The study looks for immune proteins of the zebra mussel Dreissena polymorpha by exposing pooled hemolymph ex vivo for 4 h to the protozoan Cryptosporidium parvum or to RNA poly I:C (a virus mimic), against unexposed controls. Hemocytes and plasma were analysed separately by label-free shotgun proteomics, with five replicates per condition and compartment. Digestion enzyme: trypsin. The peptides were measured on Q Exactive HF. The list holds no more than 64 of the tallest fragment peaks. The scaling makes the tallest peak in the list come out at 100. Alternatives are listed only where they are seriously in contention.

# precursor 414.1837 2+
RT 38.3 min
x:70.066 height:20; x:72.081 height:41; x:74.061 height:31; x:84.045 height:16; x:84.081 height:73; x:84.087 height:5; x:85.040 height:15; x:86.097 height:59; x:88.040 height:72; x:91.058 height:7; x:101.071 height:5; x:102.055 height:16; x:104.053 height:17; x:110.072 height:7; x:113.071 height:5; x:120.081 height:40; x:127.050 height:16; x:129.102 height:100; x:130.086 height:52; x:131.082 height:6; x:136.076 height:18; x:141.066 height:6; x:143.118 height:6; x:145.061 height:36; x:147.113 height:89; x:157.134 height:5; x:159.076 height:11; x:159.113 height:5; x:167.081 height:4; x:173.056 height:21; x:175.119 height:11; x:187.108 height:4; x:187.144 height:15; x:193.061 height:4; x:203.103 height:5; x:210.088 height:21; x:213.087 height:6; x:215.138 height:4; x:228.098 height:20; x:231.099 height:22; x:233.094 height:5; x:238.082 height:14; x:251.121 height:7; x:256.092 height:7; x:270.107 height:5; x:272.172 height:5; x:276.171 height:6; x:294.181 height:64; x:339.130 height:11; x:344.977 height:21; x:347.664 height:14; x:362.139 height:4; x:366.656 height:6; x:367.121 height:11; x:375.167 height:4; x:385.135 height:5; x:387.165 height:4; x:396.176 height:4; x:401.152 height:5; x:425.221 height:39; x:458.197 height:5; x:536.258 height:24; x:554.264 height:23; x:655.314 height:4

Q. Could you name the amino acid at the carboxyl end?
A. Lysine, written K.

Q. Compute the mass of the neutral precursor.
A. With 1.00728 as the proton mass, (m/z − 1.00728) × 2 = 826.353 Da.

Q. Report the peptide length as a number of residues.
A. It contains 7 residues.

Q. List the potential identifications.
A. DGTEMFK
Match confidence: near certain, 98%
Also possible: none in contention

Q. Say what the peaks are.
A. 74.06 is imm T, 84.05 is imm E-H2O, 84.08 is imm K-NH3, 88.04 is a1, 102.06 is imm E, 104.05 is imm M, 120.08 is imm F, 129.10 is y1-H2O, 130.09 is y1-NH3, 131.08 is GT-CO internal, 141.07 is GT-H2O internal, 145.06 is a2, 147.11 is y1, 159.08 is GT internal, 173.06 is b2, 203.10 is TE-CO internal, 213.09 is TE-H2O internal, 231.10 is TE internal, 256.09 is b3-H2O, 276.17 is y2-H2O, 294.18 is y2, 347.66 is y6-H2O²⁺, 362.14 is TEM internal, 385.14 is b4-H2O, 425.22 is y3, 536.26 is y4-H2O, 554.26 is y4, 655.31 is y5

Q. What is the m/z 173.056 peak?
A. The signal at m/z 173.056 is annotated b2: the first 2 residues (DG), charge 1+.

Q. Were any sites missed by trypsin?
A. Zero missed sites.

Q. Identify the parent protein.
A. Cystatin domain-containing protein (DPMN_051146, A0A9D4CI23), residues 37 to 43.

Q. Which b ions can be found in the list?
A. b2.